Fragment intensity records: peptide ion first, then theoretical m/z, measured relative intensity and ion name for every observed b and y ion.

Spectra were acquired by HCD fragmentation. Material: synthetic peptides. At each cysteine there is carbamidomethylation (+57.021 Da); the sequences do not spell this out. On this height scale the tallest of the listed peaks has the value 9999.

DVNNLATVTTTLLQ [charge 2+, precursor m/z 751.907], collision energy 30
147.076 [9999] "y_1"
215.103 [900] "b_2"
260.160 [5698] "y_2"
329.146 [800] "b_3"
373.245 [500] "y_3"
443.188 [1100] "b_4"
474.292 [500] "y_4"
556.273 [3200] "b_5"
627.310 [900] "b_6"
728.357 [800] "b_7"
827.426 [900] "b_8"
928.473 [500] "b_9"

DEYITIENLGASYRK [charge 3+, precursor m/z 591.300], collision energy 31
147.113 [400] "y_1"
245.077 [7900] "b_2"
277.158 [1200] "y_4(2+)"
303.214 [200] "y_2"
397.730 [100] "y_7(2+)"
408.140 [2600] "b_3"
454.751 [400] "y_8(2+)"
466.277 [100] "y_3"
519.272 [1999] "y_9(2+)"
521.224 [200] "b_4"
553.309 [1200] "y_4"
575.814 [1800] "y_10(2+)"
622.272 [200] "b_5"
624.346 [1000] "y_5"
626.338 [9999] "y_11(2+)"
681.368 [5497] "y_6"
682.880 [4499] "y_12(2+)"
764.412 [3999] "y_13(2+)"
794.452 [2700] "y_7"
908.495 [2600] "y_8"
1037.537 [3701] "y_9"
1150.621 [900] "y_10"
1251.669 [1300] "y_11"

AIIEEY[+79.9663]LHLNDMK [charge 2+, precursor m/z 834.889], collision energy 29
147.113 [3000] "y_1"
185.128 [7997] "b_2"
278.153 [7099] "y_2"
298.213 [3100] "b_3"
393.180 [900] "y_3"
427.255 [1500] "b_4"
507.223 [3300] "y_4"
620.307 [3200] "y_5"
686.286 [2400] "y_10(2+)"
742.828 [9999] "y_11(2+)"
757.366 [3999] "y_6"
870.450 [3100] "y_7"
1113.480 [3999] "y_8"
1242.522 [3899] "y_9"
1371.565 [2800] "y_10"
1391.624 [2400] "b_11"
1484.649 [2600] "y_11"

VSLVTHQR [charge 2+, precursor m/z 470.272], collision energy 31
175.119 [1600] "y_1"
187.108 [1600] "b_2"
271.146 [1700] "y_4(2+)"
300.192 [1000] "b_3"
303.178 [1100] "y_2"
320.680 [1899] "y_5(2+)"
377.222 [1700] "y_6(2+)"
420.738 [3401] "y_7(2+)"
440.236 [3000] "y_3"
541.284 [9999] "y_4"
640.353 [7299] "y_5"
753.437 [3501] "y_6"
840.469 [4199] "y_7"

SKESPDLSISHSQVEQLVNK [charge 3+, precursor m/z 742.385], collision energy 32
147.113 [2602] "y_1"
216.134 [9315] "b_2"
261.156 [9999] "y_2"
345.177 [5751] "b_3"
360.224 [3288] "y_3"
432.209 [3835] "b_4"
473.308 [1781] "y_4"
591.317 [2054] "y_10(2+)"
601.367 [1369] "y_5"
634.833 [2054] "y_11(2+)"
644.289 [959] "b_6"
691.375 [959] "y_12(2+)"
698.839 [959] "b_13(2+)"
730.409 [2602] "y_6"
734.891 [2054] "y_13(2+)"
748.373 [1506] "b_14(2+)"
757.373 [685] "b_7"
791.433 [2739] "y_14(2+)"
812.894 [1918] "b_15(2+)"
829.478 [1506] "y_7"
844.405 [685] "b_8"
848.947 [822] "y_15(2+)"
876.924 [3288] "b_16(2+)"
897.473 [8354] "y_16(2+)"
933.466 [1644] "b_17(2+)"
940.989 [6025] "y_17(2+)"
957.536 [1781] "y_8"
983.000 [822] "b_18(2+)"
1005.511 [6303] "y_18(2+)"
1044.568 [4245] "y_9"
1181.627 [2192] "y_10"
1268.659 [3152] "y_11"
1381.743 [548] "y_12"
1468.775 [1096] "y_13"

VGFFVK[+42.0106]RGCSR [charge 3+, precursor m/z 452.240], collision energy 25
157.097 [500] "b_2"
304.166 [200] "b_3"
318.156 [100] "y_5(2+)"
403.208 [300] "y_6(2+)"
452.743 [1400] "y_7(2+)"
526.277 [3000] "y_8(2+)"
599.811 [3401] "y_9(2+)"
628.322 [9999] "y_10(2+)"

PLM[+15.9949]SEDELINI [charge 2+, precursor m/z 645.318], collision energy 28
132.102 [2700] "y_1"
246.145 [6401] "y_2"
358.180 [1800] "b_3"
359.229 [1300] "y_3"
574.254 [1600] "b_5"
689.281 [2199] "b_6"
818.324 [7201] "b_7"
931.408 [9999] "b_8"
1044.492 [3300] "b_9"
1158.535 [1200] "b_10"